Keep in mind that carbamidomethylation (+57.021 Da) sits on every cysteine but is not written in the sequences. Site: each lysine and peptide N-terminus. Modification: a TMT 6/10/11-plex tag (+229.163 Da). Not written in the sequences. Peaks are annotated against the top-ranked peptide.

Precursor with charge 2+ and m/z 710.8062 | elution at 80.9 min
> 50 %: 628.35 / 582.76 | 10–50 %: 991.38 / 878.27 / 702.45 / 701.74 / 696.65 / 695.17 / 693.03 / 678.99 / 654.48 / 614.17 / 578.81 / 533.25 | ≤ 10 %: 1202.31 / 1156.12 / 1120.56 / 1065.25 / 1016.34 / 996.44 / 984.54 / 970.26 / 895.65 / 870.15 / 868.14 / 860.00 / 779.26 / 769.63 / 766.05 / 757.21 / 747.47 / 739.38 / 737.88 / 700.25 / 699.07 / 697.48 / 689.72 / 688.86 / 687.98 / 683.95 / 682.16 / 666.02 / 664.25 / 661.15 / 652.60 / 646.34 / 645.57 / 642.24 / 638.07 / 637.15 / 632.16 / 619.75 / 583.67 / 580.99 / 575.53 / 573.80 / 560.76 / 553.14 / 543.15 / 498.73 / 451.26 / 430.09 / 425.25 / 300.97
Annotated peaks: b6 996.44, y7 or b5 868.14, prec-H2O++ 701.74, prec-NH3++ 702.45
Possible peptides: {"CYEGEQCVF": "favoured, 80%"}
Precursor neutral mass: 1419.598 Da

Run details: Species sampled: Mus musculus. The peptides result from digestion with trypsin. Spectra were acquired by CID fragmentation; the instrument was Orbitrap Fusion Lumos. Fragment masses are of low resolution, good to about 0.5 m/z.